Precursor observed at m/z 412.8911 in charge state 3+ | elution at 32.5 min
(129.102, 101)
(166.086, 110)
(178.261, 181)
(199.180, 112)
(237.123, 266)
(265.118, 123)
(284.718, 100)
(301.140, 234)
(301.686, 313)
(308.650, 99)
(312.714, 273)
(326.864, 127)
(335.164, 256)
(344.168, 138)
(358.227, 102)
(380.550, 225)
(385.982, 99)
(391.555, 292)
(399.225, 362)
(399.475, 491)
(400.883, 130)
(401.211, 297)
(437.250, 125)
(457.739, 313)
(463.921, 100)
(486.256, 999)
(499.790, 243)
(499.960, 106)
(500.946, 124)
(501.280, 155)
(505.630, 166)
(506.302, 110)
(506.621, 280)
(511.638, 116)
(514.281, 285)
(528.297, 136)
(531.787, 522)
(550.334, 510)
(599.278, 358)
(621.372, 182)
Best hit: KEQETALRVY
Assignment confidence: 0.90
Elemental formula: C54H89N15O18 | Backbone bonds with an ion: 4 of 9 | From protein: Integrator complex subunit 11 (INTS11, Q5TA45) | Order taken from the database: K1-T5, R8-V9
Ions assigned:
437.25 → y3 +RVY
550.33 → y4 +L
621.37 → y5 +A
308.65 → b5++
344.17 → b6++ +A
528.30 → b9++ +LRV
335.16 → b6-H2O++

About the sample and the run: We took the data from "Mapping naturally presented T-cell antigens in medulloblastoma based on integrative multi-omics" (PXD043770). Derived from Homo sapiens. Experimental condition: material: brain tumor tissue; clinical group: medulloblastoma; extract: HLA class I immunoprecipitation (W6/32). There was no protease digestion in this experiment. Peptides were fragmented with CID and the spectra were recorded on Orbitrap Fusion Lumos.